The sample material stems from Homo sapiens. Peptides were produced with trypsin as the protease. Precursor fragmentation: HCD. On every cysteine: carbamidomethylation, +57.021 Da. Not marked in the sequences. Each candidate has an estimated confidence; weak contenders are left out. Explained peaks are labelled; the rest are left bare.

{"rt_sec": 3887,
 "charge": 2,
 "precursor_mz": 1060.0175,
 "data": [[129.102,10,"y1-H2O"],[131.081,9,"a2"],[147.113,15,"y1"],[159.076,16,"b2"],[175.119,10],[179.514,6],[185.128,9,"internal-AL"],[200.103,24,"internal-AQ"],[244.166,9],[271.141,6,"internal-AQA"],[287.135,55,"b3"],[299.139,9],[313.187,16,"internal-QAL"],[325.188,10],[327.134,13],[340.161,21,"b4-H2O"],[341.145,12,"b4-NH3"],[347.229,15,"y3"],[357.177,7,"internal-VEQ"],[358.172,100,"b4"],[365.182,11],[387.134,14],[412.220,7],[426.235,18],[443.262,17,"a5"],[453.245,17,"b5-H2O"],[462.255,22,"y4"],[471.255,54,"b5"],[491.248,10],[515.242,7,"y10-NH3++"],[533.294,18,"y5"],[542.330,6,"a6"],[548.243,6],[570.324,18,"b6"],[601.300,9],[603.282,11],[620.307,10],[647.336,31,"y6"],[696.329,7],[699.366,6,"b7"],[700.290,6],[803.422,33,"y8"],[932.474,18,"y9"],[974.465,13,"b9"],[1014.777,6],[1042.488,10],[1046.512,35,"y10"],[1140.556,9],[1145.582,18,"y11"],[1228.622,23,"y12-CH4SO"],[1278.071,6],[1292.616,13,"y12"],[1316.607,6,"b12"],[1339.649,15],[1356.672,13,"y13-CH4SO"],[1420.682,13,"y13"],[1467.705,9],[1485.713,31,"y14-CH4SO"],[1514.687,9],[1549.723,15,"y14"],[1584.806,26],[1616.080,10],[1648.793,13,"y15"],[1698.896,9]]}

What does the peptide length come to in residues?
The peptide is 20 residues long.

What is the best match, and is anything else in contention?
SAQALVEQM[Oxidation]VNEGVNADSIK, confident, 99%

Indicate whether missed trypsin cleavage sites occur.
The peptide contains none.

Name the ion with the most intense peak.
The peak at m/z 358.172 comes from b4, that is, the first 4 residues (SAQA), charge 1+.

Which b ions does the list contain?
b2, b3, b4, b5, b6, b7, b9 and b12.

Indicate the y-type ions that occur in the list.
y1, y3, y4, y5, y6, y8, y9, y10, y11, y12, y13, y14 and y15.